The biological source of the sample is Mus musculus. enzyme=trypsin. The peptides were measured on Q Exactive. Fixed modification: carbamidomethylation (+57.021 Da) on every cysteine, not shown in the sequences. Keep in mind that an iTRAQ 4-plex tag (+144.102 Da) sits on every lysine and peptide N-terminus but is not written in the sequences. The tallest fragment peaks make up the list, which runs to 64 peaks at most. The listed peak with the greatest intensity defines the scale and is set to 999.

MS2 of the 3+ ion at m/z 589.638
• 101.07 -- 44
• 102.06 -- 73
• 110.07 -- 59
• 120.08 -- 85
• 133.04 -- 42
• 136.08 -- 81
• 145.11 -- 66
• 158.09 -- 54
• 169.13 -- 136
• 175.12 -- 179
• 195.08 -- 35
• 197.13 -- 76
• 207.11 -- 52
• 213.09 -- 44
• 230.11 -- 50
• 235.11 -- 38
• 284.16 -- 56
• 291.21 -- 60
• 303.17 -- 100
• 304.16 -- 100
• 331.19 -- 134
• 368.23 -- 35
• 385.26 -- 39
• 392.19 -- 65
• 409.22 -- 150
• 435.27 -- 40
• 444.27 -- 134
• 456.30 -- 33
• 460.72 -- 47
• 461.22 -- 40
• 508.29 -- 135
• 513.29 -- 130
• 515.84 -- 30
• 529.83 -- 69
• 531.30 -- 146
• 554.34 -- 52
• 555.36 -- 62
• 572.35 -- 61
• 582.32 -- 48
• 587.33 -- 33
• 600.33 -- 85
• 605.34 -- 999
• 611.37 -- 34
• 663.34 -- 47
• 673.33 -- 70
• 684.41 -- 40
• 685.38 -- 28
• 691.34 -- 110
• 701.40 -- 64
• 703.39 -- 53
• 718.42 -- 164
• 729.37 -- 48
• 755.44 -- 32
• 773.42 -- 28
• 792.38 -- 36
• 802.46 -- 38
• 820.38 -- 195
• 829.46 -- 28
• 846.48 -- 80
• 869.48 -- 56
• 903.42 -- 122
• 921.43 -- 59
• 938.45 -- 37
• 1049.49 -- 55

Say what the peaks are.
* 175.12 = y1
* 409.22 = y3
* 508.29 = y4
* 605.34 = y5
* 303.17 = y5^2+
* 718.42 = y6
* 846.48 = y7
* 331.19 = b1
* 444.27 = b2
* 531.30 = b3
* 691.34 = b4
* 820.38 = b5
* 921.43 = b6
* 1049.49 = b7
* 158.09 = y1-NH3
* 392.19 = y3-NH3
* 587.33 = y5-H2O
* 701.40 = y6-NH3
* 829.46 = y7-NH3
* 513.29 = b3-H2O
* 673.33 = b4-H2O
* 903.42 = b6-H2O
* 663.34 = a4
* 792.38 = a5
* 169.13 = int(PV-CO)
* 197.13 = int(PV)
* 207.11 = int(SF-CO)
* 230.11 = int(TQ)
* 235.11 = int(SF)
* 284.16 = int(PVS)
* 101.07 = Q immonium
* 102.06 = E immonium
* 120.08 = F immonium
* 133.04 = C(cam) immonium
* 145.11 = tag ion

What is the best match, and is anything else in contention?
WLSCETQLPVSFR (prob. 99%)

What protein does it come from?
U5 small nuclear ribonucleoprotein 200 kDa helicase (Snrnp200, Q6P4T2), residues 1275 to 1287.

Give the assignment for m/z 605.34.
The peak at m/z 605.34 belongs to y5, i.e. the last 5 residues (PVSFR), charge 1+.